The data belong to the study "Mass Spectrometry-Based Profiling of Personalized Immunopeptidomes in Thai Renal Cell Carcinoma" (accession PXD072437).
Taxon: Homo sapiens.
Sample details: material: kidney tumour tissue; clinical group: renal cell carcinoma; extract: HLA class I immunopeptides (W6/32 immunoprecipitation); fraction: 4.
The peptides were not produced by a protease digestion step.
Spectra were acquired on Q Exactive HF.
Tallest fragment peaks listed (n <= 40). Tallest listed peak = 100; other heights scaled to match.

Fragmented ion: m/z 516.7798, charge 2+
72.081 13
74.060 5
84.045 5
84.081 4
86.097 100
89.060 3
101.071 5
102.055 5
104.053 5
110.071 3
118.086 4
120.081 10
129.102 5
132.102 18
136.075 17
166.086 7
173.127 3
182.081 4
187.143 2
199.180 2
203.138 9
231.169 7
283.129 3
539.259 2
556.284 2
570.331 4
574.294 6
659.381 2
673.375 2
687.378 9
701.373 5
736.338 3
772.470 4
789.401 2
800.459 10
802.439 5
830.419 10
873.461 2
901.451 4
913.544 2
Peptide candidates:
1. TGLRAAMEAL - 60%
2. AQRTLMEAL - 20%
Matched peaks (best match):
- 74.060: a1
- 84.045: imm(E-H2O)
- 86.097: imm(L/I)
- 102.055: imm(E)
- 104.053: imm(M)
- 132.102: y1
- 203.138: y2
- 570.331: b6
- 673.375: a7
- 701.373: b7
- 830.419: b8
- 873.461: a9
- 901.451: b9